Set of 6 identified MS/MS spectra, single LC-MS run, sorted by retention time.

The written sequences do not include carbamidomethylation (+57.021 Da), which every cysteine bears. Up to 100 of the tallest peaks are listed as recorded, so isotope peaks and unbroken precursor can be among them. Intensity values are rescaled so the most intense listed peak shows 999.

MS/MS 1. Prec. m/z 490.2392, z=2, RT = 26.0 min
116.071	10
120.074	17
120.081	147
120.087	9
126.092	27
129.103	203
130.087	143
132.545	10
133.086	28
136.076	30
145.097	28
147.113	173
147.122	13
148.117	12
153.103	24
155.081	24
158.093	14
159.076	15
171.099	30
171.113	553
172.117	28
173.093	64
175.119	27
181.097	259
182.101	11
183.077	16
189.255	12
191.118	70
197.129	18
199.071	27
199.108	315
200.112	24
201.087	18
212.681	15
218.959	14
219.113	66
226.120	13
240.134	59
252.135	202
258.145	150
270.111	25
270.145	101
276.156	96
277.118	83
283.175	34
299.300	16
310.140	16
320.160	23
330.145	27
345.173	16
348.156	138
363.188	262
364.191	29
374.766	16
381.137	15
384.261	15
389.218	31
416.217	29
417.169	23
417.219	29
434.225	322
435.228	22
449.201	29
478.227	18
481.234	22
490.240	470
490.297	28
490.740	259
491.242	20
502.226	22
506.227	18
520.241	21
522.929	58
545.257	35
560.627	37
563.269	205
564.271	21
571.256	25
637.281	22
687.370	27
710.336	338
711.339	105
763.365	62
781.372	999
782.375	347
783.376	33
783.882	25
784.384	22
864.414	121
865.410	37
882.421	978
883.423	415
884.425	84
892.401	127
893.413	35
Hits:
* PTAFEASEK (confidence 0.99)
Error: -2.0 ppm
Taxon: Homo sapiens
Residues whose order the peaks leave open: none
Annotated peaks: 147.113 [y1]; 276.156 [y2]; 363.188 [y3]; 434.225 [y4]; 563.269 [y5]; 710.336 [y6]; 781.372 [y7]; 882.421 [y8]; 199.108 [b2]; 270.145 [b3]; 129.103 [y1-H2O]; 130.087 [y1-NH3]; 258.145 [y2-H2O]; 416.217 [y4-H2O]; 545.257 [y5-H2O]; 763.365 [y7-H2O]; 864.414 [y8-H2O]; 181.097 [b2-H2O]; 252.135 [b3-H2O]; 171.113 [a2]; 481.234 [prec-H2O 2+]; 490.240 [prec 2+]; 145.097 [TA-CO internal]; 155.081 [TA-H2O internal]; 159.076 [AS internal]; 173.093 [TA internal]; 183.077 [EA-H2O internal]; 191.118 [AF-CO internal]; 201.087 [EA internal]; 219.113 [AF internal]; 277.118 [FE internal]; 320.160 [TAF internal]; 330.145 [AFE-H2O internal]; 348.156 [AFE internal]; 449.201 [TAFE internal]; 120.081 [F immonium]; 148.117 [y1 13C]; 172.117 [a2 13C]; 182.101 [b2-H2O 13C]; 200.112 [b2 13C]; 364.191 [y3 13C]; 435.228 [y4 13C]; 490.740 [prec 2+ 13C]; 491.242 [prec 2+ 13C2]; 564.271 [y5 13C]; 711.339 [y6 13C]; 782.375 [y7 13C]; 783.376 [y7 13C2]; 784.384 [y7 13C3]; 865.410 [y8-H2O 13C]; 883.423 [y8 13C]; 884.425 [y8 13C2]

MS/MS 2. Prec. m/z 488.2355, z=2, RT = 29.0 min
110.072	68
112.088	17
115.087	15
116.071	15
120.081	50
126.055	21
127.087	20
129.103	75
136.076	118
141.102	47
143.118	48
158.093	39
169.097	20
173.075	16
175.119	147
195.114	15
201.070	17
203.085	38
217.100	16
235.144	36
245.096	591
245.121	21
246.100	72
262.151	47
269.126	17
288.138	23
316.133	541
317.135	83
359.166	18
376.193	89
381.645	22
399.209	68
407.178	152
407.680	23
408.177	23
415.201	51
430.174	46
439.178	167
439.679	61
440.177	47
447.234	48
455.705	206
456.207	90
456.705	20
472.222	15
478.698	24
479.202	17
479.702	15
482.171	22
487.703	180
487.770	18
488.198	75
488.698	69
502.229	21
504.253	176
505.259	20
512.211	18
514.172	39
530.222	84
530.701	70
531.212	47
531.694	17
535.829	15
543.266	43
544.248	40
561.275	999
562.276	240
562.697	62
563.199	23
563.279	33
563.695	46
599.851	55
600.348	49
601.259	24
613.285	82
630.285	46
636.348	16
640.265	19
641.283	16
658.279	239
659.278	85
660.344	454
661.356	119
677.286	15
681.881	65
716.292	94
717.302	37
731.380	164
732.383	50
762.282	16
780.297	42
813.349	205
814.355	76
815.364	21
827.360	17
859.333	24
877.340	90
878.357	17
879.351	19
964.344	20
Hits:
* [Acetyl]-AMAVGGAGGSR (confidence 0.99)
Error: -4.0 ppm
Taxon: Homo sapiens
Residues whose order the peaks leave open: A1-M2
Annotated peaks: 175.119 [y1]; 262.151 [y2]; 376.193 [y4]; 447.234 [y5]; 504.253 [y6]; 561.275 [y7]; 660.344 [y8]; 731.380 [y9]; 245.096 [b2]; 316.133 [b3]; 415.201 [b4]; 472.222 [b5]; 158.093 [y1-NH3]; 245.121 [y2-NH3]; 359.166 [y4-NH3]; 543.266 [y7-H2O]; 544.248 [y7-NH3]; 217.100 [a2]; 288.138 [a3]; 203.085 [MA internal]; 112.088 [R-NH3 immonium]; 246.100 [b2 13C]; 317.135 [b3 13C]; 505.259 [y6 13C]; 562.276 [y7 13C]; 563.279 [y7 13C2]; 732.383 [y9 13C]

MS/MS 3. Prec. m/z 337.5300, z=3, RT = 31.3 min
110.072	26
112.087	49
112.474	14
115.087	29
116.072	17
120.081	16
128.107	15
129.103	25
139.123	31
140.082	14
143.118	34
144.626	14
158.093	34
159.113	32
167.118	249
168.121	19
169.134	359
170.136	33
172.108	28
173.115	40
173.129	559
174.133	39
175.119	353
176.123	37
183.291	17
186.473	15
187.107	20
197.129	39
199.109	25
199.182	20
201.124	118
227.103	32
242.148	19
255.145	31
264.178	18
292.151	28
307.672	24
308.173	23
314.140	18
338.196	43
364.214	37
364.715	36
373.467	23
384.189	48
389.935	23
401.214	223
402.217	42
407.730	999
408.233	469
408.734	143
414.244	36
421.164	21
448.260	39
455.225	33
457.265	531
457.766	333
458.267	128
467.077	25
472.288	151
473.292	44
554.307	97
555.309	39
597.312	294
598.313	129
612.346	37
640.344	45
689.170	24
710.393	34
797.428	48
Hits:
* PVSLGRPER (confidence 0.99)
Error: +1.3 ppm
Taxon: Homo sapiens
Residues whose order the peaks leave open: G5-R6, P7-E8
Annotated peaks: 175.119 [y1]; 401.214 [y3]; 307.672 [y5 2+]; 364.214 [y6 2+]; 407.730 [y7 2+]; 457.265 [y8 2+]; 197.129 [b2]; 158.093 [y1-NH3]; 384.189 [y3-NH3]; 597.312 [y5-NH3]; 710.393 [y6-NH3]; 797.428 [y7-NH3]; 448.260 [y8-H2O 2+]; 169.134 [a2]; 159.113 [VS-CO internal]; 173.129 [SL-CO internal]; 187.107 [VS internal]; 199.109 [PE-CO internal]; 201.124 [SL internal]; 227.103 [PE internal]; 414.244 [SLGR internal]; 112.087 [R-NH3 immonium]; 170.136 [a2 13C]; 174.133 [SL-CO internal 13C]; 176.123 [y1 13C]; 402.217 [y3 13C]; 408.233 [y7 2+ 13C]; 408.734 [y7 2+ 13C2]; 457.766 [y8 2+ 13C]; 458.267 [y8 2+ 13C2]; 598.313 [y5-NH3 13C]

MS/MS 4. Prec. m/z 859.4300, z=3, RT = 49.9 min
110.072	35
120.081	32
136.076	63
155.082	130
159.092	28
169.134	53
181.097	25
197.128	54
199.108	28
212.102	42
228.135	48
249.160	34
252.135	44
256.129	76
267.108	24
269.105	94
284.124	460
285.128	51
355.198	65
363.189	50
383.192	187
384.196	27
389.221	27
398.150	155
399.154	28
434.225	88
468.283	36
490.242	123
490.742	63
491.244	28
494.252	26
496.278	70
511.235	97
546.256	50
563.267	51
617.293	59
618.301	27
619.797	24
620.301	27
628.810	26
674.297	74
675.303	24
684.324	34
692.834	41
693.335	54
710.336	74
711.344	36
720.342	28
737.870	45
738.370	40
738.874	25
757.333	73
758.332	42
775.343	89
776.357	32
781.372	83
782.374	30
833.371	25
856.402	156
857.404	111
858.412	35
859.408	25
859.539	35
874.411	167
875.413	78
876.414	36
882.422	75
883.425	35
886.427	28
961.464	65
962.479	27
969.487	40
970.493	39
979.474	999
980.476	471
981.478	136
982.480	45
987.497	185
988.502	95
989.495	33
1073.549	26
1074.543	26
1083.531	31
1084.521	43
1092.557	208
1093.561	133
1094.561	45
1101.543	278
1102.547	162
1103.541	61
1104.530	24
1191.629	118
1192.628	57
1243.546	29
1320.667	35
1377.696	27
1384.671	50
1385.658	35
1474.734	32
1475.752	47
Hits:
* MHEIYTVLNPGEVLPTAFEASEK at M+1 (confidence 0.90)
Taxon: Homo sapiens
Residues whose order the peaks leave open: M1-H2, S21-K23
Annotated peaks: 363.189 [y3]; 434.225 [y4]; 563.267 [y5]; 710.336 [y6]; 781.372 [y7]; 882.422 [y8]; 979.474 [y9]; 490.242 [y9 2+]; 1092.557 [y10]; 1191.629 [y11]; 1320.667 [y12]; 1377.696 [y13]; 1474.734 [y14]; 737.870 [y14 2+]; 269.105 [b2]; 398.150 [b3]; 511.235 [b4]; 674.297 [b5]; 775.343 [b6]; 874.411 [b7]; 987.497 [b8]; 494.252 [b8 2+]; 1101.543 [b9]; 1384.671 [b12]; 692.834 [b12 2+]; 961.464 [y9-H2O]; 1074.543 [y10-H2O]; 757.333 [b6-H2O]; 856.402 [b7-H2O]; 969.487 [b8-H2O]; 1083.531 [b9-H2O]; 1084.521 [b9-NH3]; 619.797 [b11-NH3 2+]; 684.324 [b12-NH3 2+]; 1073.549 [a9]; 155.082 [PG internal]; 181.097 [PT-H2O internal]; 199.108 [PT internal]; 212.102 [NP internal]; 228.135 [LN internal]; 267.108 [HE internal]; 284.124 [PGE internal]; 383.192 [PGEV internal]; 496.278 [PGEVL internal]; 546.256 [PTAFE internal]; 617.293 [PTAFEA internal]; 110.072 [H immonium]; 120.081 [F immonium]; 136.076 [Y immonium]; 285.128 [PGE internal 13C]; 384.196 [PGEV internal 13C]; 399.154 [b3 13C]; 490.742 [y9 2+ 13C]; 491.244 [y9 2+ 13C2]; 618.301 [PTAFEA internal 13C]; 620.301 [b11-NH3 2+ 13C]; 675.303 [b5 13C]; 693.335 [b12 2+ 13C]; 711.344 [y6 13C]; 738.370 [y14 2+ 13C]; 738.874 [y14 2+ 13C2]; 758.332 [b6-H2O 13C]; 782.374 [y7 13C]; 857.404 [b7-H2O 13C]; 858.412 [b7-H2O 13C2]; 859.408 [b7-H2O 13C3]; 875.413 [b7 13C]; 876.414 [b7 13C2]; 883.425 [y8 13C]; 970.493 [b8-H2O 13C]; 980.476 [y9 13C]; 981.478 [y9 13C2]; 982.480 [y9 13C3]; 988.502 [b8 13C]; 1093.561 [y10 13C]; 1094.561 [y10 13C2]; 1102.547 [b9 13C]; 1103.541 [b9 13C2]; 1192.628 [y11 13C]

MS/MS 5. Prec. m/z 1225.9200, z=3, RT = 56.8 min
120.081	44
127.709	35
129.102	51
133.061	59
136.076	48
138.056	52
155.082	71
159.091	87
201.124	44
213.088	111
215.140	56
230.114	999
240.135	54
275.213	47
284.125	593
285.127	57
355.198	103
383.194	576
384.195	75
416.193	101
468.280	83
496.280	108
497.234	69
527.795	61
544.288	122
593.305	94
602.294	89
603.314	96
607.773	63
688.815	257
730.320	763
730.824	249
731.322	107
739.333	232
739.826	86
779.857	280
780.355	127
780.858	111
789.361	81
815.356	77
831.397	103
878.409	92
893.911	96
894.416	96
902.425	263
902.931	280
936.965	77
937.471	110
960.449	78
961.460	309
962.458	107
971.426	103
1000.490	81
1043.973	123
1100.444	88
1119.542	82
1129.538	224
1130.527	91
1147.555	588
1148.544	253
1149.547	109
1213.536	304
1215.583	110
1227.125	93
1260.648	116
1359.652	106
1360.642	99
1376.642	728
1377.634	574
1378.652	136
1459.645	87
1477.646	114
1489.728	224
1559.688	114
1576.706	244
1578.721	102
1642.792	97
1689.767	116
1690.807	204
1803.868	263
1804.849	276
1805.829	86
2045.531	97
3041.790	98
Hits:
* PSSSVMNMHEIYTVLNPGEVLPTAFEASEKWPN at M+1 (confidence 0.90)
Taxon: Homo sapiens
Residues whose order the peaks leave open: P1-H9, P17-E19, P22-F25, A27-E29
Annotated peaks: 133.061 [y1]; 230.114 [y2]; 416.193 [y3]; 544.288 [y4]; 831.397 [y7]; 960.449 [y8]; 1376.642 [y12]; 1489.728 [y13]; 971.426 [b9]; 1100.444 [b10]; 1213.536 [b11]; 688.815 [b12 2+]; 1477.646 [b13]; 739.333 [b13 2+]; 1576.706 [b14]; 1689.767 [b15]; 1803.868 [b16]; 902.425 [b16 2+]; 1043.973 [b19 2+]; 213.088 [y2-NH3]; 1459.645 [b13-H2O]; 730.320 [b13-H2O 2+]; 1559.688 [b14-NH3]; 779.857 [b14-H2O 2+]; 893.911 [b16-NH3 2+]; 155.082 [PG internal]; 201.124 [TV internal]; 284.125 [PGE internal]; 383.194 [PGEV internal]; 496.280 [PGEVL internal]; 120.081 [F immonium]; 136.076 [Y immonium]; 159.091 [W immonium]; 285.127 [PGE internal 13C]; 384.195 [PGEV internal 13C]; 730.824 [b13-H2O 2+ 13C]; 731.322 [b13-H2O 2+ 13C2]; 780.355 [b14-H2O 2+ 13C]; 780.858 [b14-H2O 2+ 13C2]; 894.416 [b16-NH3 2+ 13C]; 902.931 [b16 2+ 13C]; 961.460 [y8 13C]; 962.458 [y8 13C2]; 1377.634 [y12 13C]

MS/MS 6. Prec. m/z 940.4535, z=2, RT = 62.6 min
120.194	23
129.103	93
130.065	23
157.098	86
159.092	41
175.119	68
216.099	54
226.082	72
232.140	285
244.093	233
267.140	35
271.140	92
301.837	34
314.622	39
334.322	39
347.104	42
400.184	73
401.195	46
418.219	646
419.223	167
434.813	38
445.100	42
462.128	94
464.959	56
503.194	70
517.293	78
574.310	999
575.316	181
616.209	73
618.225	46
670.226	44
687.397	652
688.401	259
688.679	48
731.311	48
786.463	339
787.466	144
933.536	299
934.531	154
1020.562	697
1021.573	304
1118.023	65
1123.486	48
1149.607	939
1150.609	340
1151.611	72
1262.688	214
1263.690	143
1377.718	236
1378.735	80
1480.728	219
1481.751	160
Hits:
* VNECDIESFVLGVWGR (confidence 0.99)
Error: -0.5 ppm
Taxon: Homo sapiens
Residues whose order the peaks leave open: V1-C4
Annotated peaks: 175.119 [y1]; 232.140 [y2]; 418.219 [y3]; 517.293 [y4]; 574.310 [y5]; 687.397 [y6]; 786.463 [y7]; 933.536 [y8]; 1020.562 [y9]; 1149.607 [y10]; 1262.688 [y11]; 1377.718 [y12]; 503.194 [b4]; 618.225 [b5]; 731.311 [b6]; 401.195 [y3-NH3]; 129.103 [GV-CO internal]; 157.098 [GV internal]; 216.099 [NE-CO internal]; 226.082 [NE-H2O internal]; 244.093 [NE internal]; 159.092 [W immonium]; 419.223 [y3 13C]; 575.316 [y5 13C]; 688.401 [y6 13C]; 787.466 [y7 13C]; 934.531 [y8 13C]; 1021.573 [y9 13C]; 1150.609 [y10 13C]; 1151.611 [y10 13C2]; 1263.690 [y11 13C]

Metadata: Organism: Homo sapiens. Peptide fragmentation: HCD.